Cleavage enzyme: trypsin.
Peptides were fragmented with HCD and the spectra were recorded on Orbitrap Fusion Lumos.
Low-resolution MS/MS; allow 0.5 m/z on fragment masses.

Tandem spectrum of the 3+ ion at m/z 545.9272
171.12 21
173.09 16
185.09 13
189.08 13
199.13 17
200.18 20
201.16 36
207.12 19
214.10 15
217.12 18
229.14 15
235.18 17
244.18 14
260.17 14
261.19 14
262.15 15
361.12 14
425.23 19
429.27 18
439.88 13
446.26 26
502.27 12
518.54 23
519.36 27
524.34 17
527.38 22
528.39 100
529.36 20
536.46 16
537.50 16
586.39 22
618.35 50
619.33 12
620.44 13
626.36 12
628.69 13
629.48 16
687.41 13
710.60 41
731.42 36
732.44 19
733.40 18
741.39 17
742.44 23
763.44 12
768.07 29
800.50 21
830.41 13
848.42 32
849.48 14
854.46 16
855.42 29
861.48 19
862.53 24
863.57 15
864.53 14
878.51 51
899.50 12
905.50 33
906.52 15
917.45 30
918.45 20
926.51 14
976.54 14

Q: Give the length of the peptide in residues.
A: A total of 13 residues.

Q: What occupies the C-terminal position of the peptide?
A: Lysine, i.e. K.

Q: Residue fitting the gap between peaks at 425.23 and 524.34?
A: Gap 99.11: valine (V), residue mass 99.07.

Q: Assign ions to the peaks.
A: y2 +DK = 262.15, y3 +Y = 425.23, y4 +V = 524.34, y5 +Y = 687.41, y6 +I = 800.50, y7 +V = 899.50, y11²⁺ = 710.60, y12²⁺ +D = 768.07, b2 +TD = 217.12, b2-H2O = 199.13, a2 = 189.08

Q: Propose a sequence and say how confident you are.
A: TDYGYHVIYVYDK
Confidence in the match: 0.99

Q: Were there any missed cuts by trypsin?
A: No.

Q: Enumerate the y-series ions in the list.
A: y2, y3, y4, y5, y6, y7, y11 and y12.

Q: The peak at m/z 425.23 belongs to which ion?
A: Identity of m/z 425.23: y3 - the last 3 residues (YDK), charge 1+.